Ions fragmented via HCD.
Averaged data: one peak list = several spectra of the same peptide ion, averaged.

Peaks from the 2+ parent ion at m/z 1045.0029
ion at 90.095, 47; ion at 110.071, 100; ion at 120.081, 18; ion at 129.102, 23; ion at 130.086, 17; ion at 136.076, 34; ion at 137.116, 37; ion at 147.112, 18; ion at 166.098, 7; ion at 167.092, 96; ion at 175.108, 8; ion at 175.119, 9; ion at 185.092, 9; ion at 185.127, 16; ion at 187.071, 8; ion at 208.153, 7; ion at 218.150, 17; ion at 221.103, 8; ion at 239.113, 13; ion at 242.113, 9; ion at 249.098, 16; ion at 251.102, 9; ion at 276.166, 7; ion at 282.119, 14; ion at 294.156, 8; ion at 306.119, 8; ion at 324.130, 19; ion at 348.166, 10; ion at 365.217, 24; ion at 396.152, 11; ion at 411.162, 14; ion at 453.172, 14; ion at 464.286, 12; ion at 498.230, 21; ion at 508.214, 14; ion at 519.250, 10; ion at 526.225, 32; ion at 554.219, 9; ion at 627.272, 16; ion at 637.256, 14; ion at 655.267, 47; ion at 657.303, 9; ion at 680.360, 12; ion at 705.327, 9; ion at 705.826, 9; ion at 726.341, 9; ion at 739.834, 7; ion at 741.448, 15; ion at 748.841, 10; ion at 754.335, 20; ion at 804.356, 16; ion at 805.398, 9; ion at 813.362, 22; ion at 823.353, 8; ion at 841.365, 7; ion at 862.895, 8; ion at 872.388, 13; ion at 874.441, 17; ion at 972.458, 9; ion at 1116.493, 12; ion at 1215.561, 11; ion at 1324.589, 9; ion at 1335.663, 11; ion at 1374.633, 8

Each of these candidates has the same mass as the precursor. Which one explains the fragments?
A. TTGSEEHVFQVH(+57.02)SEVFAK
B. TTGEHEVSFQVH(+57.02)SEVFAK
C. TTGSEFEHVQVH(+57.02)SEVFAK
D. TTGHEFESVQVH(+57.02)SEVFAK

B
Matched ions (b and y): 13 for A, 17 for B, 12 for C and 13 for D.

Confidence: 99%
Ion assignments:
147.112: y1
218.150: y2
365.217: y3
464.286: y4
680.360: y6
874.441: y7
1335.663: y11
526.225: b5
655.267: b6
754.335: b7
841.365: b8
1116.493: b10
1215.561: b11
705.327: b12(2+)
748.841: b13(2+)
813.362: b14(2+)
862.895: b15(2+)
129.102: y1-H2O
130.086: y1-NH3
185.092: b2-H2O
242.113: b3-H2O
508.214: b5-H2O
637.256: b6-H2O
823.353: b8-H2O
739.834: b13-H2O(2+)
804.356: b14-H2O(2+)
175.108: a2
498.230: a5
627.272: a6
726.341: a7
187.071: internal-GE
282.119: internal-H(+57.02)S
294.156: internal-VH(+57.02)
306.119: internal-GEH-H2O
324.130: internal-GEH
396.152: internal-EHE
411.162: internal-H(+57.02)SE
453.172: internal-GEHE
110.071: H immonium
120.081: F immonium
705.826: b12(2+) 13C